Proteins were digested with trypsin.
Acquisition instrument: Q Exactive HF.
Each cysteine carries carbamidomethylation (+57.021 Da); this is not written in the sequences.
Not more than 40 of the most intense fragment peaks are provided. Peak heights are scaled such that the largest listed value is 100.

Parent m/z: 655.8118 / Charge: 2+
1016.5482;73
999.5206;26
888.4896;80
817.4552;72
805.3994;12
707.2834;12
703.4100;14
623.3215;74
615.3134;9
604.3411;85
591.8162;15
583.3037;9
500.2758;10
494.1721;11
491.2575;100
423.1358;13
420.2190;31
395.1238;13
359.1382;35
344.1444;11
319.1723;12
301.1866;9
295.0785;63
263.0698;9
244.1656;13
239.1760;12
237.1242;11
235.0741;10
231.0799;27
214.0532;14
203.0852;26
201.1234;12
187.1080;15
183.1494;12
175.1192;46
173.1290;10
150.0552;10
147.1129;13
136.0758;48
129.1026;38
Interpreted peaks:
m/z 175.1192: y1
m/z 319.1723: y3
m/z 420.2190: y4
m/z 491.2575: y5
m/z 604.3411: y6
m/z 703.4100: y7
m/z 817.4552: y8
m/z 888.4896: y9
m/z 1016.5482: y10
m/z 295.0785: b2
m/z 423.1358: b3
m/z 494.1721: b4
m/z 707.2834: b6
m/z 999.5206: y10-NH3
m/z 231.0799: b2-CH4SO
m/z 359.1382: b3-CH4SO
Candidates, best first:
1. M[Oxidation]M[Oxidation]QANVIATSGR [very strong, 99%]
Mods: oxidation on M1 and oxidation on M2 | Elemental formula: C51H91N17O19S2 | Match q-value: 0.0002 | Neutral mass: 1309.609 Da | Stretches of unproven order: S10-G11